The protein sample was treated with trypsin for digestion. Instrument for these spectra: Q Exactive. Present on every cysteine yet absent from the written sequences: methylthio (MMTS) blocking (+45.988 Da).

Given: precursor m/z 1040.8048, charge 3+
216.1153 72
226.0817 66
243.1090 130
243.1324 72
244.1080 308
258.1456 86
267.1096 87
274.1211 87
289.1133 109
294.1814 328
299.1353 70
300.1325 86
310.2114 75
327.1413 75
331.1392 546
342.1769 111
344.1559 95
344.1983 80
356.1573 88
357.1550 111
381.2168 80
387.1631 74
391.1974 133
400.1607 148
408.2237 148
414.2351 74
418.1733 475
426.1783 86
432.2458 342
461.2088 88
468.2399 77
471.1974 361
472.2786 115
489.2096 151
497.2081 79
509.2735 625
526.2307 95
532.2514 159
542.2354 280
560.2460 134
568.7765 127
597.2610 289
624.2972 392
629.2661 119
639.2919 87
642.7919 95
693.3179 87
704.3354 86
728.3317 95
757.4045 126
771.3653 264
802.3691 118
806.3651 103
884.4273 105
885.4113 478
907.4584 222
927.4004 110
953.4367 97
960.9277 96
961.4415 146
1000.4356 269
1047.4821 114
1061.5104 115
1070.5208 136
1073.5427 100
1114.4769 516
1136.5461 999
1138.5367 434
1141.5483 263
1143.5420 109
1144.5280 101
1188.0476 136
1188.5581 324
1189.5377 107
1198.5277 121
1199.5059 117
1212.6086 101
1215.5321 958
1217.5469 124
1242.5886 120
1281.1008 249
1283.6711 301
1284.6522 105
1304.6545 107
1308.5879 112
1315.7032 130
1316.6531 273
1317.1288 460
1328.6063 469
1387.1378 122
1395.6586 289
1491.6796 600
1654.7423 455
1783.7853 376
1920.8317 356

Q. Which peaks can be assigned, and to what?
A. 294.1814 -> y2 +FK; 408.2237 -> y3 +N; 509.2735 -> y4 +T; 624.2972 -> y5 +D; 771.3653 -> y6 +F; 885.4113 -> y7 +N; 1000.4356 -> y8 +D; 1114.4769 -> y9 +N; 1215.5321 -> y10 +T; 1328.6063 -> y11 +I; 1491.6796 -> y12 +Y; 1654.7423 -> y13 +Y; 1783.7853 -> y14 +E; 1920.8317 -> y15 +H; 960.9277 -> y15^2+; 1188.0476 -> y19^2+; 1281.1008 -> y21^2+ +SV; 1395.6586 -> y24^2+ +SAA; 331.1392 -> b3 +SGW; 418.1733 -> b4 +S; 489.2096 -> b5 +A; 560.2460 -> b6 +A; 391.1974 -> y3-17; 1387.1378 -> y24-17^2+; 400.1607 -> b4-18; 471.1974 -> b5-18; 542.2354 -> b6-18; 629.2661 -> b7-18; 728.3317 -> b8-18; 532.2514 -> a6; 216.1153 -> int GW-28; 243.1090 -> int NQ; 244.1080 -> int GW; 258.1456 -> int ASV; 267.1096 -> int HE; 274.1211 -> int WS; 342.1769 -> int VNQ; 1188.5581 -> y19^2+ isotope

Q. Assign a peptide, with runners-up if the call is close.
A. {"SGWSAASVVNQLHEYYITNDNFDTNFK": 0.90}

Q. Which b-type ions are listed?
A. b3, b4, b5 and b6.

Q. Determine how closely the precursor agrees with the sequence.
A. The theoretical m/z is 1040.8160, which gives an error of -10.7 ppm.

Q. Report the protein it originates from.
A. Replication factor C subunit 2 (RFC2, P40348), residues 293 to 319.